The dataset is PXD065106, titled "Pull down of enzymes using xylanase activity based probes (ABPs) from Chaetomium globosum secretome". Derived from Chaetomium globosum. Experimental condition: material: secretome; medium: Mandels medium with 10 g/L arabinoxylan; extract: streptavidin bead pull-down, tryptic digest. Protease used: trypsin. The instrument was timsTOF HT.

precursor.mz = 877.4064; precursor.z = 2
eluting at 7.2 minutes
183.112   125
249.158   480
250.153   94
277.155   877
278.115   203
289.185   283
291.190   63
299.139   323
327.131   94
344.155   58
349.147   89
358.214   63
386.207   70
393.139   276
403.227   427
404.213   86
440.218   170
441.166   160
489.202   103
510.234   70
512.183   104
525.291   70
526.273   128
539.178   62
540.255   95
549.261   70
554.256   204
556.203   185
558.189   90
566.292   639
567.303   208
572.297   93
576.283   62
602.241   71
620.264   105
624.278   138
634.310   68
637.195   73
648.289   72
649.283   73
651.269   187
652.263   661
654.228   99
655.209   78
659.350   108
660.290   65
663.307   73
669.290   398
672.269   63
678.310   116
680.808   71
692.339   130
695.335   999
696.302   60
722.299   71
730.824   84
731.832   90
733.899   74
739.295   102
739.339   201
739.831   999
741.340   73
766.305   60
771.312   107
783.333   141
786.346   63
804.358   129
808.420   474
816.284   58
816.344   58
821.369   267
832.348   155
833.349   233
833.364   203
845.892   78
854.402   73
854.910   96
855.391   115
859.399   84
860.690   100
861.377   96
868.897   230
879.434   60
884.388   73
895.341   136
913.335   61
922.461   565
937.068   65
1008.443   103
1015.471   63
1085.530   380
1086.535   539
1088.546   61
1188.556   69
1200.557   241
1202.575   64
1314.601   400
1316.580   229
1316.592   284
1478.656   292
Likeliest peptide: LYYNDYNLEYNAAK
Chance of being right: 99%
Chemical formula: C81H112N18O26
Theoretical neutral mass: 1752.7995 Da
Error: -0.7 ppm
Share of listed intensity explained: 53%
Backbone bonds with an ion: 10 of 13
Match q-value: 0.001
Source protein: Beta-xylanase (CHGG_00030, Q2HIC4)
Measured neutral mass: 1752.798 Da
Stretches of unproven order: L1-Y2, A12-K14
Annotated peaks: 249.158 [a2] | 277.155 [b2] | 278.115 [internal YN] | 289.185 [y3] | 299.139 [internal YY-CO] | 327.131 [internal YY] | 386.207 [y4-NH3] | 393.139 [internal YND] | 403.227 [y4] | 440.218 [b3] | 549.261 [y5-NH3] | 554.256 [b4] | 556.203 [internal YYND] | 566.292 [y5] | 649.283 [y11-NH3^2+] | 651.269 [b5-H2O] | 652.263 [b5-NH3] | 669.290 [b5] | 678.310 [y6-NH3] | 695.335 [y6] | 730.824 [y12-NH3^2+] | 739.339 [y12^2+] | 804.358 [a6] | 808.420 [y7] | 832.348 [b6] | 868.897 [precursor-NH3^2+] | 922.461 [y8] | 1085.530 [y9] | 1200.557 [y10] | 1314.601 [y11]